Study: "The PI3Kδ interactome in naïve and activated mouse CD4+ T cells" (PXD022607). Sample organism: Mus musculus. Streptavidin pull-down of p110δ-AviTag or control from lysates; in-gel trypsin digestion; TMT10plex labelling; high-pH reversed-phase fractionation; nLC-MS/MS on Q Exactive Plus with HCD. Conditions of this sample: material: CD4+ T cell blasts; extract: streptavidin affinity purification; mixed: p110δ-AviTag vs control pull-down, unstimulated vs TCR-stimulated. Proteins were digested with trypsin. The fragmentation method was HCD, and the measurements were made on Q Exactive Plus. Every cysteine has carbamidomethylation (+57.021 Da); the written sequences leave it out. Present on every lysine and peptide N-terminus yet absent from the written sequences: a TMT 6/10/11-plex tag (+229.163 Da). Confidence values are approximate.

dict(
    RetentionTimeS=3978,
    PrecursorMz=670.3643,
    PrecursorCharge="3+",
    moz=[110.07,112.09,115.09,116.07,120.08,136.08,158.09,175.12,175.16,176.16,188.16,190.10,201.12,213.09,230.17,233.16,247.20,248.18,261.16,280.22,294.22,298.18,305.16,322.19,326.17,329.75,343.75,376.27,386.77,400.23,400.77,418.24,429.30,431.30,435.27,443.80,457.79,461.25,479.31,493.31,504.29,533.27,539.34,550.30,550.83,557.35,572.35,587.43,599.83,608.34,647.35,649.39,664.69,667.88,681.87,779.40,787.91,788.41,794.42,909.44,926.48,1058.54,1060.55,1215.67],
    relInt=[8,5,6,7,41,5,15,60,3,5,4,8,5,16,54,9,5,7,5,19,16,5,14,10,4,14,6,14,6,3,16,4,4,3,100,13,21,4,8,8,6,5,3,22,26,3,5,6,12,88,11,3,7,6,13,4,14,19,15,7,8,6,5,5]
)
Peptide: KVNNADDFPN[+0.9840]LFR (99%)
PTMs: deamidation on N10
Calculated monoisotopic mass: 2008.0784 Da
Bond coverage: 12 of 12
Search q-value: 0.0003
Organism: Mus musculus
Observed mass: 2008.071 Da
Order not fixed by the main ion series: none
What each peak is: 175.12 = y1 | 322.19 = y2 | 435.27 = y3 | 550.30 = y4 | 647.35 = y5 | 794.42 = y6 | 909.44 = y7 | 587.43 = b1 | 294.22 = b1²⁺ | 343.75 = b2²⁺ | 400.77 = b3²⁺ | 457.79 = b4²⁺ | 493.31 = b5²⁺ | 550.83 = b6²⁺ | 1215.67 = b7 | 608.34 = b7²⁺ | 681.87 = b8²⁺ | 787.91 = b10²⁺ | 158.09 = y1-NH3 | 305.16 = y2-NH3 | 418.24 = y3-NH3 | 533.27 = y4-NH3 | 599.83 = b7-NH3²⁺ | 779.40 = b10-NH3²⁺ | 664.69 = prec-NH3³⁺ | 213.09 = internal PN[+0.9840] | 233.16 = internal LF-CO | 261.16 = internal LF | 326.17 = internal PN[+0.9840]L | 112.09 = immonium R-NH3 | 120.08 = immonium F | 230.17 = tag ion | 788.41 = b10²⁺ M+1